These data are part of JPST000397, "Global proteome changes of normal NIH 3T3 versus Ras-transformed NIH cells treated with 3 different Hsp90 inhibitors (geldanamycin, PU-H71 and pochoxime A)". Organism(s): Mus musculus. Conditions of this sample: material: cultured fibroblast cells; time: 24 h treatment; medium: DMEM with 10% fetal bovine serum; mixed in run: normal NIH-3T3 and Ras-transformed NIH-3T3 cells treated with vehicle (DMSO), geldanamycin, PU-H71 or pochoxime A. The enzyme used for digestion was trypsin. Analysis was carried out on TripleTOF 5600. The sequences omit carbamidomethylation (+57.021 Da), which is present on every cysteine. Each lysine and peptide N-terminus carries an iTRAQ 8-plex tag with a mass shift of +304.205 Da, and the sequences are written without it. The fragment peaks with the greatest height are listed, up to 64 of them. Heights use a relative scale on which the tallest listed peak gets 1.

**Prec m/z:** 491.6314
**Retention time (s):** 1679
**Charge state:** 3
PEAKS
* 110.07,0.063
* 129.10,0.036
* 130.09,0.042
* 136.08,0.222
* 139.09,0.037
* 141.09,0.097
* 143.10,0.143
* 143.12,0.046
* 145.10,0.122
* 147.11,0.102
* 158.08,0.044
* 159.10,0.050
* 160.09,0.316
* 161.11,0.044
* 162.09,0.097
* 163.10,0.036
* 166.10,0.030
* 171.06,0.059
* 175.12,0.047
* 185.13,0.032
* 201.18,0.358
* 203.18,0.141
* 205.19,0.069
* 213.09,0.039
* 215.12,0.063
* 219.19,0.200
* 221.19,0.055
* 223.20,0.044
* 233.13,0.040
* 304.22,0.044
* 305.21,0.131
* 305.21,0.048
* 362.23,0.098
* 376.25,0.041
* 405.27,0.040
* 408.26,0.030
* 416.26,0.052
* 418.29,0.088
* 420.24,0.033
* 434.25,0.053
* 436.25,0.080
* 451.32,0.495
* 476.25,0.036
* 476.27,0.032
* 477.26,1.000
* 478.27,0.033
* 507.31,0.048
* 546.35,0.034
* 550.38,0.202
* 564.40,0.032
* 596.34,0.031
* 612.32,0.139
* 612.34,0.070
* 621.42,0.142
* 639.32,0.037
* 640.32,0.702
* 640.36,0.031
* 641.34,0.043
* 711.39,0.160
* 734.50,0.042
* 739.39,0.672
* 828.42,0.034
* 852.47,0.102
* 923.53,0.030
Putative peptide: GDYVLAVK
Probability: 99%
Close rivals: -
Molecular formula: C54[13C]14H113N15[15N]2O18
Theoretical neutral mass: 1471.8860 Da
Precursor error: -9.2 ppm
Backbone bonds with an ion: 7 of 7
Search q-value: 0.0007
From protein: Filamin-B (Flnb, Q80X90)
Position in protein: 2579-2586
Annotated peaks:
b2 477.26
b3 640.32
b4 739.39
y1 451.32
imm Y 136.08
y2 550.38
a4 711.39
y3 621.42
a3 612.32
b5 852.47
b1 362.23
tag ion 305.21
y4 734.50
internal LA 185.13